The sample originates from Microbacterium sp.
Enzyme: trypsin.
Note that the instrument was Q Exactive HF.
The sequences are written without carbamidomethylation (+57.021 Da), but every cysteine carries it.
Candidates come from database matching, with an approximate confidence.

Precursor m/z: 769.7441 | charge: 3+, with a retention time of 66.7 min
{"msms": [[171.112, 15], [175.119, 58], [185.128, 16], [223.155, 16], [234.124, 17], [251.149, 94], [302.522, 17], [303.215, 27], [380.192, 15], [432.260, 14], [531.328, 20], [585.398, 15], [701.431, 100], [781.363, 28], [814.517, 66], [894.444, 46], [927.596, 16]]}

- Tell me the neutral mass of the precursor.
  2306.210 Da, which is the difference m/z − 1.00728 multiplied by 3.

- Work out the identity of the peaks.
  internal IG 171.112
y1 175.119
internal AI 185.128
a2 223.155
b2 251.149
y2 303.215
b3 380.192
y3 432.260
y4 531.328
y6 701.431
b8 781.363
y7 814.517
b9 894.444
y8 927.596

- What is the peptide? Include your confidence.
  1. LHEAMGAAIDQDGALIGIVEKR 99%

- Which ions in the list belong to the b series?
  b2, b3, b8 and b9.

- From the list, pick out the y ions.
  y1, y2, y3, y4, y6, y7 and y8.